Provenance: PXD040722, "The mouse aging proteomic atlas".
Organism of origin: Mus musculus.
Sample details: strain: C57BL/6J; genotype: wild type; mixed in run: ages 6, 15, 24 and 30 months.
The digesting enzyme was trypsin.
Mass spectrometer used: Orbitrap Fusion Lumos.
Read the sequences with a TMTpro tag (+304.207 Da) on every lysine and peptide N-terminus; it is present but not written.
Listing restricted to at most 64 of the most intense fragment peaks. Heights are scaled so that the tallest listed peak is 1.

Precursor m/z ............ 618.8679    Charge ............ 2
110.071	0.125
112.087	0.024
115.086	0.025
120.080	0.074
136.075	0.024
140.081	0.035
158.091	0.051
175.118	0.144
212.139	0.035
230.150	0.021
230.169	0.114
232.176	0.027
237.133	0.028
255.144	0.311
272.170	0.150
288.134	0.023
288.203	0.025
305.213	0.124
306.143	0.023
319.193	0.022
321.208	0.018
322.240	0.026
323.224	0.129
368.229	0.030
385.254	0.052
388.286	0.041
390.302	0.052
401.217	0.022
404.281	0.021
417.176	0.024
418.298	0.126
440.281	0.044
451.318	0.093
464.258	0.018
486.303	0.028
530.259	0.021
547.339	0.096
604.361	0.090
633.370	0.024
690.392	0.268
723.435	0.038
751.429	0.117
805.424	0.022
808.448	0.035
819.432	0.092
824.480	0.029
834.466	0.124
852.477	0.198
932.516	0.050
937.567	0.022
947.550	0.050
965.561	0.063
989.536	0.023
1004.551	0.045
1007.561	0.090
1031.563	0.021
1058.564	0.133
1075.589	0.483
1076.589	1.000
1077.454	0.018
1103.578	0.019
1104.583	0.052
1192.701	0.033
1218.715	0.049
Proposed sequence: LEGFTLPR (high)
Molecular formula: C51[13C]7H94N12[15N]2O15
Calculated monoisotopic mass: 1235.7199 Da
Matched intensity: 45%
Cleavages seen: 7 of 7
Source protein: Xanthine dehydrogenase/oxidase (Xdh, Q00519)
Assigned peaks: 175.118 [y1], 272.170 [y2], 385.254 [y3], 486.303 [y4], 633.370 [y5], 690.392 [y6], 819.432 [y7], 418.298 [b1], 547.339 [b2], 604.361 [b3], 751.429 [b4], 852.477 [b5], 965.561 [b6], 158.091 [y1-NH3], 255.144 [y2-NH3], 368.229 [y3-NH3], 401.217 [y7-H2O²⁺], 834.466 [b5-H2O], 947.550 [b6-H2O], 390.302 [a1], 723.435 [a4], 824.480 [a5], 937.567 [a6], 288.134 [internal-GFT-H2O], 306.143 [internal-GFT], 112.087 [imm(R-NH3)], 120.080 [imm(F)], 305.213 [intact tag]